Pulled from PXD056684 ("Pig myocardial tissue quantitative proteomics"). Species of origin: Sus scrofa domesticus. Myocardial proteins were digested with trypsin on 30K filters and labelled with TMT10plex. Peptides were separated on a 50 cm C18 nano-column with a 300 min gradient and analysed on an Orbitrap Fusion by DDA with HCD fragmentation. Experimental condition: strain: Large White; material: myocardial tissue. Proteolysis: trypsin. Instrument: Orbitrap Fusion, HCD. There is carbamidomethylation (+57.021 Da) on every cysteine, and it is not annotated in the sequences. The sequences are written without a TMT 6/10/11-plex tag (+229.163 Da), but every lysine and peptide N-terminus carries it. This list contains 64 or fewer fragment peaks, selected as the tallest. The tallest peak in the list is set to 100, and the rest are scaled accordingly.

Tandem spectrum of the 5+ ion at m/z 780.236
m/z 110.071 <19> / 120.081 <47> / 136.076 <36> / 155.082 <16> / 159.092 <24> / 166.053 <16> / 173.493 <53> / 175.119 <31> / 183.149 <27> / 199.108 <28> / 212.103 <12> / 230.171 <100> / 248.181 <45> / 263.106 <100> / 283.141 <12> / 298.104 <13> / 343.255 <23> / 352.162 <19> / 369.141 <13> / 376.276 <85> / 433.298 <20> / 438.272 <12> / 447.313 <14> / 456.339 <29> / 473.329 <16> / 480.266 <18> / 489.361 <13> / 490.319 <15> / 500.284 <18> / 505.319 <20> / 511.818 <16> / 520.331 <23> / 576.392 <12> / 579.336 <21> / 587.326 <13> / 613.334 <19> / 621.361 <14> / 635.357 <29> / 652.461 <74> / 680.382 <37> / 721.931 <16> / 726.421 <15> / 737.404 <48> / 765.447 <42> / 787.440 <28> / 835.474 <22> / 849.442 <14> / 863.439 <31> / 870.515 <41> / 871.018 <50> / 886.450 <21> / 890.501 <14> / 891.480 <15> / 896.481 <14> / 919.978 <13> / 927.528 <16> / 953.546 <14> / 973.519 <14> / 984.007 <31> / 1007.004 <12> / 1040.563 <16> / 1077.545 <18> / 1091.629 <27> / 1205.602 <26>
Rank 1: YSVTGPGADQPPTGIFIINPISGQLSVTKPLDR
Confidence in the match: 90%
Elemental formula: C171[13C]8H288N42[15N]2O52
Theoretical neutral mass: 3896.1453 Da
Share of listed intensity explained: 38%
Bonds covered: 12 of 32
Annotated peaks: y1 175.12, y4 500.28, y11++ 721.93, y12++ 765.45, y14++ 870.52, b2 480.27, b3 579.34, b4 680.38, b5 737.40, b7 891.48, b9 1077.55, b10 1205.60, y7-H2O++ 520.33, int. GPG 212.10, int. GPGA 283.14, int. IINP 438.27, int. PPTGIF 613.33, Imm-F 120.08, Imm-Y 136.08, tag ion 230.17, y14++ isotope 871.02